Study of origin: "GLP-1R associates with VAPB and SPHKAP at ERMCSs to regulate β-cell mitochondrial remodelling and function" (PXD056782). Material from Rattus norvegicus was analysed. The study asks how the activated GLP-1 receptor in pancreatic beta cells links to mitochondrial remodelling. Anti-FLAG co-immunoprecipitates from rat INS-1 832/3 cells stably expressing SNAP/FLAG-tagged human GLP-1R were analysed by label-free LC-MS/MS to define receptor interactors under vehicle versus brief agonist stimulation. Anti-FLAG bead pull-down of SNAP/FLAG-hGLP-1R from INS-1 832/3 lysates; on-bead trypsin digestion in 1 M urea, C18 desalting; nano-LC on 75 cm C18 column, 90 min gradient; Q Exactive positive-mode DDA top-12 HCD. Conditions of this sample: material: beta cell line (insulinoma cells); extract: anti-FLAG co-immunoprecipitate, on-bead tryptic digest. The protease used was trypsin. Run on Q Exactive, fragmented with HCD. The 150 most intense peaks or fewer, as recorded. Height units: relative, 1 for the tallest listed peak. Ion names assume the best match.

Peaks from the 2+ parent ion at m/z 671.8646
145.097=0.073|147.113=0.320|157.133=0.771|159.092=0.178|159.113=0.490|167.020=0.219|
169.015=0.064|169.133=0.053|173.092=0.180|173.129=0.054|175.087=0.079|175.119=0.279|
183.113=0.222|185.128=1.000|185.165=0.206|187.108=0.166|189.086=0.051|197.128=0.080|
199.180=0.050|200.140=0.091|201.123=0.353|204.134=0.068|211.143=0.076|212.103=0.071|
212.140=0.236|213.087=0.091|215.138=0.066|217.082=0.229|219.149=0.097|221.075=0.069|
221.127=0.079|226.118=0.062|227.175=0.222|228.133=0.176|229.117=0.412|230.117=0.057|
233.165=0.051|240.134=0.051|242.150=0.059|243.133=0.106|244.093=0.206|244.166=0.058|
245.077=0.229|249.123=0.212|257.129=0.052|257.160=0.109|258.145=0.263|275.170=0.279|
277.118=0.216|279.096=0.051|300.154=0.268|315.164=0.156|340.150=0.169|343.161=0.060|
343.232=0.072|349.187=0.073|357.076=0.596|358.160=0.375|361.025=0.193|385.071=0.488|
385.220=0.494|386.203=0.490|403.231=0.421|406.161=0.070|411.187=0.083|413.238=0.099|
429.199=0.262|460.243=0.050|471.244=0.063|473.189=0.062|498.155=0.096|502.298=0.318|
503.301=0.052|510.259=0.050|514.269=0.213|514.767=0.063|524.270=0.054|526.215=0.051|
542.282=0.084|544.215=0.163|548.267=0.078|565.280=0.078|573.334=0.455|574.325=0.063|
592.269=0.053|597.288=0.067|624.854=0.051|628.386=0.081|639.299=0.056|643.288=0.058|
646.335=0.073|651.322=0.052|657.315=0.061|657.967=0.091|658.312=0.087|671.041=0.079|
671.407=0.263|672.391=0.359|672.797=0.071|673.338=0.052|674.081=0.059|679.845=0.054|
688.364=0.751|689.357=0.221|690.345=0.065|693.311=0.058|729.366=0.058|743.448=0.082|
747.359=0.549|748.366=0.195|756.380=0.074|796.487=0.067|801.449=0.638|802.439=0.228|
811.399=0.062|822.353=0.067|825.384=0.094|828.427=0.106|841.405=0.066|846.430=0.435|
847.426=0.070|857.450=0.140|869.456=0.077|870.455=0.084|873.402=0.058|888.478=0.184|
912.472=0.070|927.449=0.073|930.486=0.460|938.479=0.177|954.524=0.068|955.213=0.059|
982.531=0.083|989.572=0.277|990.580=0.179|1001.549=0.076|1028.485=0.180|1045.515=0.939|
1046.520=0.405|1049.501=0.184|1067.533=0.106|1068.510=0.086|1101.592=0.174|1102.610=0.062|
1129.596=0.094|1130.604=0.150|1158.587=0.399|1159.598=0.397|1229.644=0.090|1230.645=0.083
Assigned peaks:
147.11: y1 +K
275.17: y2 +Q
403.23: y3 +Q
502.30: y4 +V
573.33: y5 +A
688.36: y6 +D
801.45: y7 +L
930.49: y8 +E
1045.52: y9 +D
1158.59: y10 +L
1229.64: y11 +A
185.13: b2 +LA
413.24: b4 +LD
542.28: b5 +E
257.16: y2-18
258.15: y2-17
385.22: y3-18
386.20: y3-17
912.47: y8-18
1028.49: y9-17
524.27: b5-18
157.13: a2
300.15: int. ALD
340.15: int. LDE-18
358.16: int. LDE
429.20: int. ALDE
471.24: int. LDEL
473.19: int. DELD
503.30: y4 isotope
1046.52: y9 isotope
1159.60: y10 isotope
1230.65: y11 isotope
Shortlist: {"LALDELDAVQQK": "firm, 99%"}
Modified residues: none | Calculated monoisotopic mass: 1341.7140 Da | Mass error: +0.5 ppm | Bond coverage: 11 of 11 | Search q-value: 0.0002 | Species: Rattus norvegicus | Residues whose order the peaks leave open: none